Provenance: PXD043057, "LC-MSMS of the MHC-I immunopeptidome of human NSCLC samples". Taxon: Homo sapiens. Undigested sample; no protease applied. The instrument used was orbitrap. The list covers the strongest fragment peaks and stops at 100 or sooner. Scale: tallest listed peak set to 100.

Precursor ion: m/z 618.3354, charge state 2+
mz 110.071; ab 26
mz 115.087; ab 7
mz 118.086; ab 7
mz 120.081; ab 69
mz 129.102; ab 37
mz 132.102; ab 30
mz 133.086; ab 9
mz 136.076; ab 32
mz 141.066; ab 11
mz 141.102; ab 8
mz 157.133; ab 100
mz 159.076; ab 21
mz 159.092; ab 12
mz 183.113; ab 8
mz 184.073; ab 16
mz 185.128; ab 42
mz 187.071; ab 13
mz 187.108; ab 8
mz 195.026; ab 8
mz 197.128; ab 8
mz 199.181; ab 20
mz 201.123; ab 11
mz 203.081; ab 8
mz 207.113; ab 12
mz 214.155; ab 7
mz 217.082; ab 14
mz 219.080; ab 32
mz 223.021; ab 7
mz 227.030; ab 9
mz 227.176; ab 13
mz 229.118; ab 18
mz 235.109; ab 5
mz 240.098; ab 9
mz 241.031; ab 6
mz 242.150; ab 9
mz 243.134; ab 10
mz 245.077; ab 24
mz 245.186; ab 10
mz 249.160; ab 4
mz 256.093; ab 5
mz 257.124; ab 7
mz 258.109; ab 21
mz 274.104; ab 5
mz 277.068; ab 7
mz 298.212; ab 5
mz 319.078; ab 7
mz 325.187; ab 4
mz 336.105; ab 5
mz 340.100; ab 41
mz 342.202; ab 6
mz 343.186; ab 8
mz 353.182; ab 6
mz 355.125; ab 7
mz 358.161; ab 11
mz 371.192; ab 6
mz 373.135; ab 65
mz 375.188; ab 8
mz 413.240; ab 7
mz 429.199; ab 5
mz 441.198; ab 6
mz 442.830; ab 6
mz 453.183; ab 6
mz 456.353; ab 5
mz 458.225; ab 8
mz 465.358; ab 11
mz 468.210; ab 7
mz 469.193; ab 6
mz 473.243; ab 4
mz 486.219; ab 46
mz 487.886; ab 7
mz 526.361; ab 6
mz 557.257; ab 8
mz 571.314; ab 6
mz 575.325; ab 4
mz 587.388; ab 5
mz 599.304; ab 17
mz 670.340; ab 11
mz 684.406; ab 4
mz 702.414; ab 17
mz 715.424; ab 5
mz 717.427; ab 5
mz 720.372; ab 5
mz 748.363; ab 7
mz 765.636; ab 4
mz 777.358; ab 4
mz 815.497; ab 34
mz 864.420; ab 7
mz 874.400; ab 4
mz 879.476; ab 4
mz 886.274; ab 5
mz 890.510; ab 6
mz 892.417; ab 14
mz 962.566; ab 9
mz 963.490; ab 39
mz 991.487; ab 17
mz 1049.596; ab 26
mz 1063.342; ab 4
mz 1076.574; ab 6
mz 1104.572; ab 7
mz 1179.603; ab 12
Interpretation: GESFLDRSVLL
Confidence: 99%
Monoisotopic mass: 1234.6558 Da | Cleavages seen: 8 of 10 | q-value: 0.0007 | Source protein: Zinc finger protein 629 (ZNF629, Q9UEG4) | Protein positions: 668-678 | Protein's organism: Homo sapiens | Residues the ladder does not order: G1-E2, R7-S8
Fragment ions: 120.08 = immonium F, 132.10 = y_1+, 159.08 = a_2+, 187.07 = b_2+, 227.18 = y_2-H2O+, 245.19 = y_2+, 256.09 = b_3-H2O+, 274.10 = b_3+, 587.39 = y_5+, 684.41 = y_6-H2O+, 702.41 = y_6+, 815.50 = y_7+, 864.42 = a_8+, 874.40 = b_8-H2O+, 892.42 = b_8+, 962.57 = y_8+, 963.49 = a_9+, 991.49 = b_9+, 1049.60 = y_9+, 1076.57 = a_10+, 1104.57 = b_10+